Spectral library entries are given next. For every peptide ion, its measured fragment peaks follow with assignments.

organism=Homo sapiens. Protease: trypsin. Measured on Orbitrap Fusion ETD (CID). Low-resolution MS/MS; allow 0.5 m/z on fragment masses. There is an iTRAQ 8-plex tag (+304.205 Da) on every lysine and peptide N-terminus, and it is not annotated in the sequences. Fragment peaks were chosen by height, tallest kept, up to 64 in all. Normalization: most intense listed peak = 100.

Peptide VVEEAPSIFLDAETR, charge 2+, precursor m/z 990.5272
404.31 75% [b1]
405.25 19% [y3]
408.25 32%
476.30 42% [y4]
477.31 11% [y4 iso1]
502.29 11%
503.34 49% [b2]
504.35 9% [b2 iso1]
572.25 13%
632.38 24% [b3]
668.34 10%
669.50 11%
670.08 16%
671.21 13%
672.37 16%
673.20 18%
708.38 9%
761.47 52% [b4]
762.45 24% [b4 iso1]
773.42 11%
790.51 14%
831.94 10%
832.42 76% [b5]
832.93 17%
833.53 38%
834.46 10%
851.45 16% [y7]
852.47 18%
870.49 8%
972.51 69%
973.48 100%
981.54 10% [prec-H2O++]
982.09 11%
982.58 10%
1111.68 8% [b8-H2O]
1129.54 8% [b8]
1130.60 15% [y10-H2O]
1148.58 79% [y10]
1149.60 76%
1150.67 22%
1219.51 26% [y11]
1219.82 16%
1220.62 33%
1221.72 11%
1348.70 19% [y12]
1349.70 28%
1461.83 9%
1477.75 40% [y13]
1478.64 34% [y13 iso1]
1478.94 13%
1479.77 18%
1504.79 27% [b11]
1505.82 24% [b11 iso1]
1506.84 13%
1576.71 51% [y14]
1577.03 41%
1577.82 81%
1578.74 40%
1579.78 12%
1675.82 31%
1676.81 26%
1677.78 14%
1704.82 11% [b13]
1762.87 11%
How sure: 0.99

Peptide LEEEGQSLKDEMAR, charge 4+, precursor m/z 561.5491
259.13 14%
305.19 15%
338.69 15%
377.19 15% [y3]
403.16 29%
418.34 39% [b1]
431.74 18%
457.27 13%
474.29 12%
480.37 27%
484.26 17%
486.21 14%
486.65 21%
495.84 28%
509.83 14%
517.86 13%
523.25 17%
527.36 47% [y6++]
527.83 24%
528.33 11%
539.33 27% [b7++]
541.67 40%
541.99 33%
542.43 35%
543.28 67%
544.37 52%
547.33 47% [b2]
548.33 20% [b2 iso1]
548.93 17%
551.82 54%
552.34 67%
552.80 100%
553.29 79%
554.86 13%
555.37 16%
583.88 37% [y7++]
584.39 21%
584.84 13%
586.85 28% [b8-H2O++]
609.28 14%
609.79 21%
621.29 33% [y5]
623.20 19%
627.40 53% [y8++]
627.85 22%
628.32 18%
647.71 23%
648.24 34% [a3]
666.63 12%
675.49 22%
676.35 24% [b3]
690.43 15%
690.93 15%
691.45 29% [y9++]
711.33 27%
711.93 14%
719.83 54% [y10++]
720.37 41%
720.95 22%
784.38 14% [y11++]
784.92 12%
805.41 20% [b4]
848.89 13% [y12++]
1129.64 22%
How sure: 0.99